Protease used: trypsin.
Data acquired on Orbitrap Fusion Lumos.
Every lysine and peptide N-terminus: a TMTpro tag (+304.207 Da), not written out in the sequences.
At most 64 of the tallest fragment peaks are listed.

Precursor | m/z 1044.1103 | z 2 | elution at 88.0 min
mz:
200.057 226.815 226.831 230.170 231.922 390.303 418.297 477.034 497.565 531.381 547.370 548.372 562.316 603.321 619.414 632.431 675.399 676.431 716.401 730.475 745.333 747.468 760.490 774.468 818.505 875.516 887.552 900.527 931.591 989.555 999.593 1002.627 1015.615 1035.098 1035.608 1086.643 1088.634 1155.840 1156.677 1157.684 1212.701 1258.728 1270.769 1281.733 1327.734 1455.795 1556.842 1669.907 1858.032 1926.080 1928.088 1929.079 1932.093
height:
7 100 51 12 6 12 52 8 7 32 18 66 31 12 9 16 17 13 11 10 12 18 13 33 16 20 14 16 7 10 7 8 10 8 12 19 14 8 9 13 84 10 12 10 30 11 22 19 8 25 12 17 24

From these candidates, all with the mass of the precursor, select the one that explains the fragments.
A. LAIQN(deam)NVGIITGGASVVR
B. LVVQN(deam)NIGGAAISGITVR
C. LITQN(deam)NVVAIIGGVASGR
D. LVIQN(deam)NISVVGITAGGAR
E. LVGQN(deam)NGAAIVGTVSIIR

(C)

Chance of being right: 0.99
Matched peaks:
a1 390.303
b1 418.297
b2 531.381
y7 603.321
b3 632.431
y8 716.401
b4 760.490
b5 875.516
y10 900.527
b6 989.555
y11 999.593
precursor-H2O²⁺ 1035.098
precursor-NH3²⁺ 1035.608
b7 1088.634
y13 1212.701
b9 1258.728
y14 1327.734
y15 1455.795
y16 1556.842
y17 1669.907